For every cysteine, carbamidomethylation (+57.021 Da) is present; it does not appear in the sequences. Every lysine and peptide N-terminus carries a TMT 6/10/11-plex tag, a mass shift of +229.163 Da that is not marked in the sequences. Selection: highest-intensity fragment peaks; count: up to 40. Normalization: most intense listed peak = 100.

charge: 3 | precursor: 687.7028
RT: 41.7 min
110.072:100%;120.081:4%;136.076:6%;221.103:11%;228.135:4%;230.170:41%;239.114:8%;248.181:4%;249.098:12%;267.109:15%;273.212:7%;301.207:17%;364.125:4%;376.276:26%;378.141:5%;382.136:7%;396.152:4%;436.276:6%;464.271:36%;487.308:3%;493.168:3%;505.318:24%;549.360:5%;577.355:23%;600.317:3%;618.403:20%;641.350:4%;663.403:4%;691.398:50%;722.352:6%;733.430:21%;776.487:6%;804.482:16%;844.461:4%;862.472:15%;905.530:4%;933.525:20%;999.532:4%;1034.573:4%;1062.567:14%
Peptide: AYINLEEHEDIEK
Est. probability: 99%
Error: +1.6 ppm
Share of listed intensity explained: 96%
Protein match: Glycerophosphodiester phosphodiesterase (PF3D7_1406300, Q8IM31)
Observed mass: 2060.087 Da
Matched peaks:
- 110.072: immonium H
- 136.076: immonium Y
- 228.135: int IN
- 230.170: cleaved tag
- 239.114: int EH-28
- 249.098: int EH-18
- 267.109: int EH
- 273.212: a1
- 301.207: b1
- 364.125: int HED-18
- 376.276: y1
- 378.141: int EEH-18
- 382.136: int HED
- 396.152: int EEH
- 436.276: a2
- 464.271: b2
- 487.308: y2-18
- 505.318: y2
- 549.360: a3
- 577.355: b3
- 600.317: b8^2
- 618.403: y3
- 663.403: a4
- 691.398: b4
- 722.352: b10^2
- 733.430: y4
- 776.487: a5
- 804.482: b5
- 844.461: y5-18
- 862.472: y5
- 905.530: a6
- 933.525: b6
- 999.532: y6
- 1034.573: a7
- 1062.567: b7

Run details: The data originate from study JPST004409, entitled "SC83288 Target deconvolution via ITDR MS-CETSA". The sample derives from Plasmodium falciparum. Conditions of this sample: run type: fraction series; material: live cells; treatment: SC83288 dose series and vehicle (DMSO); thermal challenge temperature: 37 °C; TMT channels: 10-point SC83288 concentration range and DMSO; fraction: 8. The digest was prepared with trypsin. The instrument was Q Exactive, and the fragmentation method was HCD.